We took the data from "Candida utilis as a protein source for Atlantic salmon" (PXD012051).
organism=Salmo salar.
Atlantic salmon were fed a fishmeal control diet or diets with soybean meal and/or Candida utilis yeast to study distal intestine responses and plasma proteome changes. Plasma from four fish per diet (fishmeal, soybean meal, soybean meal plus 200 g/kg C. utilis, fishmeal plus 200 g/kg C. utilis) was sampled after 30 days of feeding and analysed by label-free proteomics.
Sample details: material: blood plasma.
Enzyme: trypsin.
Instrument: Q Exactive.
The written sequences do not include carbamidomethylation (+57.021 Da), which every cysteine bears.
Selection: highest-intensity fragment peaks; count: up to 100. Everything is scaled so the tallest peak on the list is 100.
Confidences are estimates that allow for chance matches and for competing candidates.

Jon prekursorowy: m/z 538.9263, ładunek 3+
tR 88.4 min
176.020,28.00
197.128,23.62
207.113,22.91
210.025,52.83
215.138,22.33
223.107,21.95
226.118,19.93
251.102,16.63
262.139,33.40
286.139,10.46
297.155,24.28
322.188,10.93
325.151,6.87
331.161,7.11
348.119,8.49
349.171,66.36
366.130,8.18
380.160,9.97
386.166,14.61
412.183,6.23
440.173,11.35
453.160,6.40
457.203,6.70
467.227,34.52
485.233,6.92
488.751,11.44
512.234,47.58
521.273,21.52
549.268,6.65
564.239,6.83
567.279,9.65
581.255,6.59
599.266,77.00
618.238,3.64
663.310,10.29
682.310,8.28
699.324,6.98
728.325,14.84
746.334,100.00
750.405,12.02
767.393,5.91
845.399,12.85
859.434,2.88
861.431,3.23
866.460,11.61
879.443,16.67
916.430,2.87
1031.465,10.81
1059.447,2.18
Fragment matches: y2 +DK at 262.139; y3 +S at 349.171; y4 +Y at 512.234; y5 +S at 599.266; y6 +F at 746.334; y7 +V at 845.399; y8 +A at 916.430; y9 +D at 1031.465; b5 at 485.233; b7 +VD at 699.324; y3-H2O at 331.161; y5-H2O at 581.255; y6-H2O at 728.325; b5-H2O at 467.227; b6-NH3 at 567.279; a2 at 215.138; int(SY-CO) at 223.107; int(SY) at 251.102; int(VDA) at 286.139; int(YSD-H2O) at 348.119; int(YSD) at 366.130; int(NGVD) at 386.166; int(SYSD) at 453.160
Proposed peptide: ELANGVDAVFSYSDK
Confidence: 99%
Elemental formula: C71H107N17O26
Calculated mass: 1613.7573 Da
Error: -0.2 ppm
Share of listed intensity explained: 61%
Backbone bonds with an ion: 9 of 14
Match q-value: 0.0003
Source protein: Hemopexin (hpxb, A0A1S3MVQ2)
Protein positions: 297-311
Organism: Salmo salar
Order not shown by the fragments: E1-G5, D14-K15